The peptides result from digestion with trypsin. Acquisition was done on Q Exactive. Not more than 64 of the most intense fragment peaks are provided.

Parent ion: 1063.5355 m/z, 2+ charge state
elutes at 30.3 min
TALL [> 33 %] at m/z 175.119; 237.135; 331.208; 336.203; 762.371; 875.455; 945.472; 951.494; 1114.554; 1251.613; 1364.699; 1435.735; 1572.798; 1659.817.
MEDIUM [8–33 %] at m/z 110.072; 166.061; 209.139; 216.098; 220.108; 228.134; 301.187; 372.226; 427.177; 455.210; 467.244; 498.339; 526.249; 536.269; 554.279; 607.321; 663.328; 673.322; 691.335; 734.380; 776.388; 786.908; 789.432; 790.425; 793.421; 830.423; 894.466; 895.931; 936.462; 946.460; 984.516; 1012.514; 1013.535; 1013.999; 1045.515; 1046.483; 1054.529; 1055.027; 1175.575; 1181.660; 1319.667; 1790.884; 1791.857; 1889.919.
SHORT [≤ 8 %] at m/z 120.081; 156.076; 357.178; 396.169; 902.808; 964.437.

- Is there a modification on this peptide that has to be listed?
  Negative.

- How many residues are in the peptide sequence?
  Number of residues: 19.

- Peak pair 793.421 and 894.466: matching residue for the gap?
  A gap of 101.045 fits threonine (T), residue mass 101.048.

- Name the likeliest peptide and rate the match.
  VHVMSHALHYGTSVFEGVR
Probability: 99%
Alternative assignments: none close

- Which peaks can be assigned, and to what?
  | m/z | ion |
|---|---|
| 175.119 | y1 |
| 331.208 | y3 |
| 607.321 | y5 |
| 793.421 | y7 |
| 894.466 | y8 |
| 951.494 | y9 |
| 1114.554 | y10 |
| 1251.613 | y11 |
| 1364.699 | y12 |
| 1435.735 | y13 |
| 1572.798 | y14 |
| 786.908 | y14^2+ |
| 1659.817 | y15 |
| 830.423 | y15^2+ |
| 1790.884 | y16 |
| 895.931 | y16^2+ |
| 1889.919 | y17 |
| 945.472 | y17^2+ |
| 1013.999 | y18^2+ |
| 237.135 | b2 |
| 336.203 | b3 |
| 467.244 | b4 |
| 554.279 | b5 |
| 691.335 | b6 |
| 762.371 | b7 |
| 875.455 | b8 |
| 1012.514 | b9 |
| 1175.575 | b10 |
| 776.388 | y7-NH3 |
| 936.462 | y17-H2O^2+ |
| 536.269 | b5-H2O |
| 673.322 | b6-H2O |
| 209.139 | a2 |
| 734.380 | a7 |
| 984.516 | a9 |
| 1054.529 | prec-H2O^2+ |
| 1055.027 | prec-NH3^2+ |
| 427.177 | int MSHA |
| 455.210 | int HVMS |
| 110.072 | immonium H |
| 120.081 | immonium F |

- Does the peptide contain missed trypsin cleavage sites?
  Missed cleavages: none.